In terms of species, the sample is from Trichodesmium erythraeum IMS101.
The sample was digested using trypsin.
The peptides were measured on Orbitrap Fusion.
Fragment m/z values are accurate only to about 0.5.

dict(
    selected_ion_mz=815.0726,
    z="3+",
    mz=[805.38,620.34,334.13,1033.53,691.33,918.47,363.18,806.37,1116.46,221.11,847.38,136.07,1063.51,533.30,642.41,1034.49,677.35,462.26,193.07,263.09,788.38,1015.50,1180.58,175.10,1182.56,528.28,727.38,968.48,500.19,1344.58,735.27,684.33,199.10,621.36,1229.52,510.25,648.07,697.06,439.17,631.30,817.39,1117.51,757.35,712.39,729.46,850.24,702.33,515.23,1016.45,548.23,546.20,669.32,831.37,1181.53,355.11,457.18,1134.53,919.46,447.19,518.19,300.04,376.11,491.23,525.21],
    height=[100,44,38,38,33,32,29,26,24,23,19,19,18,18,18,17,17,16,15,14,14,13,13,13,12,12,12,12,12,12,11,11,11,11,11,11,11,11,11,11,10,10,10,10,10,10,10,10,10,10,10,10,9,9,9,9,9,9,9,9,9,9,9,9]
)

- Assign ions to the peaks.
  y1 +R 175.10; y3 +TS 363.18; y4 +V 462.26; y5 +A 533.30; y6 +S 620.34; y7 +A 691.33; y8 +N 805.38; y9 +I 918.47; y10 +D 1033.53; y11 +M[+15.9949] 1180.58; b2 +GY 221.11; b3 +L 334.13; b4 +I 447.19; b5 +T 548.23; y5-H2O 515.23; y10-H2O 1015.50; b13-H2O^2 697.06; a2 193.07; Imm-Y 136.07; y6 iso1 621.36; y8 iso1 806.37; y9 iso1 919.46; y10 iso1 1034.49; y11 iso1 1181.53

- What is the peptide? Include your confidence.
  GYLITSSELADLM[+15.9949]DINASAVTSR 0.99

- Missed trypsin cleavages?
  None were missed.

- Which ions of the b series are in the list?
  b2, b3, b4 and b5.

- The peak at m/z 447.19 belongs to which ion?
  Assignment for m/z 447.19: b4, i.e. the first 4 residues (GYLI), charge 1+.